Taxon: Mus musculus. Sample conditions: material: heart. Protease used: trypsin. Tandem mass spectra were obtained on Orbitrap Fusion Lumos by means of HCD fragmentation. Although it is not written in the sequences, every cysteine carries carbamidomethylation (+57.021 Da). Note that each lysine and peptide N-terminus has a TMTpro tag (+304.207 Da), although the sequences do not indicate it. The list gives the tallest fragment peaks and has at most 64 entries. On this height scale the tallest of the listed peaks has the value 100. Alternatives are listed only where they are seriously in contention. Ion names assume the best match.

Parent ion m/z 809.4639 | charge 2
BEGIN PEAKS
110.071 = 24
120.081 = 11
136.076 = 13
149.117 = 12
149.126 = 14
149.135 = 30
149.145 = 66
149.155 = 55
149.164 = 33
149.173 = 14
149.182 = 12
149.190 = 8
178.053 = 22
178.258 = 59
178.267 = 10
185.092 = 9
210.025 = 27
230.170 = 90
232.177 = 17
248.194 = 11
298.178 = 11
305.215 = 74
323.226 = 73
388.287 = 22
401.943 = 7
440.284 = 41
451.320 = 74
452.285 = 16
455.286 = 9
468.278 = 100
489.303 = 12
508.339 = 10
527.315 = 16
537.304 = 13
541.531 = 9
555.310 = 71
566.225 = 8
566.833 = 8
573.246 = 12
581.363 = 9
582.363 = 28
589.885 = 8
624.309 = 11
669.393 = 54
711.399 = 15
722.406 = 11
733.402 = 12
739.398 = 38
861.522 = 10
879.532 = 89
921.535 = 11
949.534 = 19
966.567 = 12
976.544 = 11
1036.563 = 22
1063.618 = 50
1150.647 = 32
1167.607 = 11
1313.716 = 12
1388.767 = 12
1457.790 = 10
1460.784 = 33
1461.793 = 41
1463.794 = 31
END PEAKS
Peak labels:
- 451.320: y1
- 582.363: y2
- 669.393: y3
- 879.532: y5
- 966.567: y6
- 1063.618: y7
- 1150.647: y8
- 468.278: b1
- 555.310: b2
- 739.398: b4
- 949.534: b6
- 1036.563: b7
- 1167.607: b8
- 861.522: y5-H2O
- 537.304: b2-H2O
- 440.284: a1
- 527.315: a2
- 711.399: a4
- 921.535: a6
- 185.092: int SP
- 298.178: int SPL
- 136.076: imm Y
- 305.215: tag ion
Peptide: YSPSPLSMK (0.99)
PTMs: only the fixed ones; Molecular formula: C61[13C]14H122N12[15N]4O20S; Calculated mass: 1616.9093 Da; Precursor error: +2.4 ppm; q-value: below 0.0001; Taxon: Mus musculus; Measured neutral mass: 1616.913 Da; Residues the ladder does not order: P5-L6